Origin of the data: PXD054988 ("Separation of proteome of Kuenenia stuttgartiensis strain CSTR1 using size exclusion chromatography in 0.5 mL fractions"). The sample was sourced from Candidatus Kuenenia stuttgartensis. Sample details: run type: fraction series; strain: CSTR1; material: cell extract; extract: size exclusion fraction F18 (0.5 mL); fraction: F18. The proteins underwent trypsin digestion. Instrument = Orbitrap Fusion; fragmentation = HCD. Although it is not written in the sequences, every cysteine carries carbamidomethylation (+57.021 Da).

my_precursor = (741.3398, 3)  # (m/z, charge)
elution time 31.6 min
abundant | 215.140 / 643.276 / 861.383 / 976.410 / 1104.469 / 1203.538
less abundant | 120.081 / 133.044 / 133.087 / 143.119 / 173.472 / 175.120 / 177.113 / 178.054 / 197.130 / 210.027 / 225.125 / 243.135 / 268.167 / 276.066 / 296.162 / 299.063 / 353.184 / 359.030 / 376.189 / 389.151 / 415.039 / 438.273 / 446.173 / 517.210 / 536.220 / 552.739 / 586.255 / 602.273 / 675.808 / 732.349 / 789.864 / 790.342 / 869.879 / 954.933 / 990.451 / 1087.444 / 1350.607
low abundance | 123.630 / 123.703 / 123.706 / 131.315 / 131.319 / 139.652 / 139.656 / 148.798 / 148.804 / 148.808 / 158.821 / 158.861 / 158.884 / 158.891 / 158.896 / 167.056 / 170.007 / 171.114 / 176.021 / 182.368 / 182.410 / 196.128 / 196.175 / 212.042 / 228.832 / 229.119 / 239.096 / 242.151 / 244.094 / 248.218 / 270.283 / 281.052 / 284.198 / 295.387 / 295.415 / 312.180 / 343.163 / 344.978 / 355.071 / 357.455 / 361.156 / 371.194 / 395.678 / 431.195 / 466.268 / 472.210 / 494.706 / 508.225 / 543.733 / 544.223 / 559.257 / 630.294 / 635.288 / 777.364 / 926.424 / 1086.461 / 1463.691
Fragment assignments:
- y(1)+, 175.120
- y(2)+, 312.180
- y(3)+, 472.210
- y(4)+, 586.255
- y(5)+, 643.276
- y(6)+, 790.342
- y(6)++, 395.678
- y(7)+, 861.383
- y(7)++, 431.195
- y(8)+, 976.410
- y(9)+, 1104.469
- y(9)++, 552.739
- y(10)+, 1203.538
- y(10)++, 602.273
- y(11)+, 1350.607
- y(11)++, 675.808
- y(12)+, 1463.691
- y(12)++, 732.349
- y(13)++, 789.864
- y(14)++, 869.879
- y(15)++, 926.424
- y(16)++, 954.933
- y(17)++, 990.451
- b(2)+, 243.135
- b(4)+, 371.194
- y(9)-H2O+, 1086.461
- y(9)-NH3+, 1087.444
- y(9)-H2O++, 543.733
- y(9)-NH3++, 544.223
- b(2)-H2O+, 225.125
- b(3)-H2O+, 296.162
- b(4)-H2O+, 353.184
- b(5)-H2O+, 466.268
- a(2)+, 215.140
- int. GL-CO, 143.119
- int. GL, 171.114
- int. DL, 229.119
- int. LAG, 242.151
- int. QD, 244.094
- int. CD, 276.066
- int. VQD, 343.163
- int. DLF, 376.189
- int. LCD, 389.151
- int. GLCD, 446.173
- int. CDLF, 536.220
- imm F, 120.081
- imm C(cam), 133.044
Candidate peptides:
1) ELAGLCDLFVQDAFGNCHR (confidence 99%)
Mods: only the fixed ones; Elemental formula: C95H144N28O30S2; Calculated mass: 2221.0045 Da; Precursor mass error: -3.1 ppm; Intensity explained: 70%; Source protein: Phosphoglycerate kinase (Pgk, Q1PZ80); Protein positions: 135-153; Species: Kuenenia stuttgartiensis; Residues whose order the peaks leave open: E1-L2